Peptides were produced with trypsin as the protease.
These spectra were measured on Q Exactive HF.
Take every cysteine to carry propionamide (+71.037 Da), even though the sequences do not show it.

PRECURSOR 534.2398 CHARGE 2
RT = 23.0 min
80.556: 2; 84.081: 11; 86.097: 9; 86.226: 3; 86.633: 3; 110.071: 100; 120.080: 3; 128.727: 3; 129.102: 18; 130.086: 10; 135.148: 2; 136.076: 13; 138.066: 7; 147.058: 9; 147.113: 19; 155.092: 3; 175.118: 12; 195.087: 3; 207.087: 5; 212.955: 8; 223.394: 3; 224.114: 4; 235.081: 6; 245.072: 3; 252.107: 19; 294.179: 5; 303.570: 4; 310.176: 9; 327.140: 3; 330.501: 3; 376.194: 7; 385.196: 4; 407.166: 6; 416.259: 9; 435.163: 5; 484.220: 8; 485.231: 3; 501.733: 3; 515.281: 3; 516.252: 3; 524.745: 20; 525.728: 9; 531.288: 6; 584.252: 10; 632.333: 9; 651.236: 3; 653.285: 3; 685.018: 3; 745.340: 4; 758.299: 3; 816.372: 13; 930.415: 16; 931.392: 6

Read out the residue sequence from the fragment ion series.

With m/z 534.2398 and charge 2+, the precursor has a neutral mass of 1066.465 Da.

y ladder as read from the C-terminus, with water plus a proton (19.018) as the base:
y1 147.113: +128.095 = K
y2 310.176: +163.063 = Y
y3 484.220: +174.044 = C(+71.04)
y5 745.340: +261.120 = perhaps F + N (order unknown)
y6 816.372: +71.032 = A
y7 930.415: +114.043 = N
Difference between MH+ and the last y ion: 137.06 = H

Reading the b ions from the N-terminus, with a proton (1.007) as the start:
b2 252.107: +251.100 = perhaps H + N (order unknown)
b 584.252: +332.145 = a gap, left open
b 758.299: +174.047 = C(+71.04)
The whole peptide (MH+ - H2O) lies 291.16 above the last b ion, matching perhaps K + Y (order unknown)

That gives HNA[261.120 Da]CYK; these steps do not settle the rest.

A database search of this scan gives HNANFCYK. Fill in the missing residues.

NF weighs 261.111, for the gap of 261.120.
The peptide's calculated mass is 1066.465 Da.

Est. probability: 99%
Ion assignments: y1 (147.113); y2 (310.176); y3 (484.220); y5 (745.340); y6 (816.372); y7 (930.415); b2 (252.107); b5 (584.252); b6 (758.299); y1-H2O (129.102); y1-NH3 (130.086); b2-NH3 (235.081); a2 (224.114); precursor-NH3²⁺ (525.728); imm K-NH3 (84.081); imm H (110.071); imm F (120.080); imm Y (136.076)